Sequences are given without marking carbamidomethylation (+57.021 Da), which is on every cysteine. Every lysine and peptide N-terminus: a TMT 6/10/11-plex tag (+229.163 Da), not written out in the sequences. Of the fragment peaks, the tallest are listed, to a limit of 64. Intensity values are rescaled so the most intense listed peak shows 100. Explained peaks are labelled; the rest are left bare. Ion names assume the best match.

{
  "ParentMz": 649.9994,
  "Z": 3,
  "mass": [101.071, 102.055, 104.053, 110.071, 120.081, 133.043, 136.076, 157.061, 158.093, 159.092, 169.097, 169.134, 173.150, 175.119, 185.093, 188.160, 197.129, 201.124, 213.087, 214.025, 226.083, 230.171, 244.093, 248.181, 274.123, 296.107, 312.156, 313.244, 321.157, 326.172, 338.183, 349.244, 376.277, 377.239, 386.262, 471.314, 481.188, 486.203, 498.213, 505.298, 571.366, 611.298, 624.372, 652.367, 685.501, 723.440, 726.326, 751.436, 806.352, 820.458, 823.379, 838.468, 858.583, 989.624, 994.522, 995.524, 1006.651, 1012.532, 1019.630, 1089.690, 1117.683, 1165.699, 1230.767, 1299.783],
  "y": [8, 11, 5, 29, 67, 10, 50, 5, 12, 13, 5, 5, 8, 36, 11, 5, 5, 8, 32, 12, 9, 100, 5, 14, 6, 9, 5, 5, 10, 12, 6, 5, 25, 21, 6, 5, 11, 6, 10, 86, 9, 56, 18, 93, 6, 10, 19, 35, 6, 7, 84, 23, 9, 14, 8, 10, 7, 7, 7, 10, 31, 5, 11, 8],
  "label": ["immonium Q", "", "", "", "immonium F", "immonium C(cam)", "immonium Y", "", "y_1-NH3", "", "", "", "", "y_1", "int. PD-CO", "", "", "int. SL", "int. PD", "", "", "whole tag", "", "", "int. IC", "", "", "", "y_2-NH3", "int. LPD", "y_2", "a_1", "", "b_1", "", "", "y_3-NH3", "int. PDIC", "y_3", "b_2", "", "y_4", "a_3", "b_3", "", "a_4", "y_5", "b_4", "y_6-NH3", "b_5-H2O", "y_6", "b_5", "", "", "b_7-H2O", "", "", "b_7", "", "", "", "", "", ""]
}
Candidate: FQFVSSSLPDICYR
Reliability: 99%
Modifications: only the fixed ones
Calculated mass: 1946.9763 Da
Mass error: +0.0 ppm
Share of listed intensity explained: 74%
Bond coverage: 12 of 13
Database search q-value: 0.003
Protein match: CCHC-type zinc finger nucleic acid binding protein (CNBP, P62633)
Precursor neutral mass: 1946.976 Da

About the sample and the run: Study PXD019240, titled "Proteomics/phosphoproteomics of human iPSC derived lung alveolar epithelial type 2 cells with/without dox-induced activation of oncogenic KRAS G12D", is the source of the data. The sample analysed here came from Homo sapiens. Experimental condition: strain: iPSC line with NKX2-1 GFP and SFTPC tdTomato reporters; material: iPSC-derived alveolar epithelial type 2 cells; genotype: doxycycline-inducible KRAS G12D in AAVS1; extract: whole proteome; tmt mix: doxycycline vs vehicle. Peptides were generated by digestion with trypsin. MS used: Q Exactive HF-X. Fragment m/z values are singly charged equivalents where a charge could be assigned, and as recorded otherwise.